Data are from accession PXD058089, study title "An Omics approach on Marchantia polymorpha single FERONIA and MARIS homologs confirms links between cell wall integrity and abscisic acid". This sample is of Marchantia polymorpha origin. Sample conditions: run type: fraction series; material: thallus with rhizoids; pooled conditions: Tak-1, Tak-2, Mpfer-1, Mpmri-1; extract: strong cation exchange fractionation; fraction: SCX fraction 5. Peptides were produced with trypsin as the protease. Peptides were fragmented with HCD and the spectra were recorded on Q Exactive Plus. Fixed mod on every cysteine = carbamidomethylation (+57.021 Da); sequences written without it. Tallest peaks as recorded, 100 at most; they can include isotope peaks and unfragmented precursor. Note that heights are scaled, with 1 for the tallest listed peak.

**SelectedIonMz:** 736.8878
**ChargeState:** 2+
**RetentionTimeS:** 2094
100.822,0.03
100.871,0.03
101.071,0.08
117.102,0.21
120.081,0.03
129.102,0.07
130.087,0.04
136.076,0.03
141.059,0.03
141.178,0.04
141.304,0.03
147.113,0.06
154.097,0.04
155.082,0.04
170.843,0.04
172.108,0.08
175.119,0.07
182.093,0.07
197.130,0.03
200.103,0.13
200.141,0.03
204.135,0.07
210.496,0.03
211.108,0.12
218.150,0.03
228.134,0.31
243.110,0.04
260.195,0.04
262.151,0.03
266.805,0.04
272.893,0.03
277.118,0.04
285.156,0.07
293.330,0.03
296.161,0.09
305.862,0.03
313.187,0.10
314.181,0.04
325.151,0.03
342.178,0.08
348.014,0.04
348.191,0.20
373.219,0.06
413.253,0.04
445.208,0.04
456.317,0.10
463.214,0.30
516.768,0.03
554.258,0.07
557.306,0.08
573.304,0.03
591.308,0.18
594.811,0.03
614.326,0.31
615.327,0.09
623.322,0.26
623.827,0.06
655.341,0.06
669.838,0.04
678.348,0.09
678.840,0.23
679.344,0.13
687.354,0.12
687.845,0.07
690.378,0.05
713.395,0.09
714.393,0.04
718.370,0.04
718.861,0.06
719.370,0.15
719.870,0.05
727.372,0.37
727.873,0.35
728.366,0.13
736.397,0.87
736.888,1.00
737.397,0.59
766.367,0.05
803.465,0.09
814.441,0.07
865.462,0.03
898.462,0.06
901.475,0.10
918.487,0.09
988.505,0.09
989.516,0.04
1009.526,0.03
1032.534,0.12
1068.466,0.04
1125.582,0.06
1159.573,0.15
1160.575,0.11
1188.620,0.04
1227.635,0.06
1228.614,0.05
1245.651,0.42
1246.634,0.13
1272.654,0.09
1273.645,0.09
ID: VQGGVNDLVKN(deam)GSGK
Certainty: almost certain, 99%
Also possible: none found
Mods: deamidation on N11 | Cleavages seen: 13 of 14 | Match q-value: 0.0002 | Observed mass: 1471.761 Da | Order not fixed by the main ion series: G12-S13
Assigned peaks: 736.888 parent++, 737.397 parent++ isotope, 1245.651 y(13), 614.326 y(13)-H2O++, 228.134 b(2), 463.214 y(5), 623.322 y(13)++, 678.840 y(14)-NH3++, 348.191 y(4), 591.308 y(6), 679.344 y(14)-NH3++ isotope, 1032.534 y(10), 211.108 b(2)-NH3, 687.354 y(14)++, 901.475 y(9)-NH3, 918.487 y(9), 803.465 y(8), 678.348 y(14)-H2O++, 557.306 y(11)-H2O++, 101.071 imm(Q), 342.178 b(4), 129.102 y(1)-H2O, 204.135 y(2), 285.156 b(3), 1227.635 y(13)-H2O, 1125.582 b(11), 147.113 y(1), 623.827 y(13)++ isotope, 690.378 y(7), 1228.614 y(13)-NH3, 766.367 b(8)-NH3, 1188.620 y(12), 314.181 a(4), 243.110 internal QGG, 130.087 y(1)-NH3, 445.208 y(5)-H2O, 594.811 y(12)++, 516.768 y(10)++, 325.151 b(4)-NH3, 573.304 y(6)-H2O, 200.141 a(2)